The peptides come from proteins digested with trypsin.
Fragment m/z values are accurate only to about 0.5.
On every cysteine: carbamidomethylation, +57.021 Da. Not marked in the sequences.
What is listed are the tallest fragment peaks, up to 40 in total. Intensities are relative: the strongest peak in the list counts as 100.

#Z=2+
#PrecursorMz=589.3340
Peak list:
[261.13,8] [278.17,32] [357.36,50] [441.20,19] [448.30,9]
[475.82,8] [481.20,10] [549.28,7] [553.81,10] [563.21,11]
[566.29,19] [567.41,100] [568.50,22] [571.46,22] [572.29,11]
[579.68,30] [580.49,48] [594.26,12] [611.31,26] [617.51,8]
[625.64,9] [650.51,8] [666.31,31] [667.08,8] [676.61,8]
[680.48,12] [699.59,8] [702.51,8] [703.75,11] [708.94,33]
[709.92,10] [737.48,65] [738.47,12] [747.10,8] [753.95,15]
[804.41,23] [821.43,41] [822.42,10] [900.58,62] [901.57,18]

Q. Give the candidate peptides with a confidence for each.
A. YNYGLPIPLK (0.99)

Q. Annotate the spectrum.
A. 357.36 y3 +PLK, 567.41 y5 +PI, 680.48 y6 +L, 737.48 y7 +G, 900.58 y8 +Y, 278.17 b2 +YN, 441.20 b3 +Y, 611.31 b5 +GL, 821.43 b7 +PI, 261.13 b2-NH3, 481.20 b4-NH3, 594.26 b5-NH3, 804.41 b7-NH3, 580.49 precursor-H2O++, 568.50 y5 isotope, 738.47 y7 isotope, 822.42 b7 isotope, 901.57 y8 isotope

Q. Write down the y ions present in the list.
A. y3, y5, y6, y7 and y8.

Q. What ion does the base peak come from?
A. m/z 567.41 = y5; the last 5 residues (PIPLK), charge 1+.

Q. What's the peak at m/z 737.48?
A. The peak at m/z 737.48 is the ion y7, which here means the last 7 residues (GLPIPLK), charge 1+.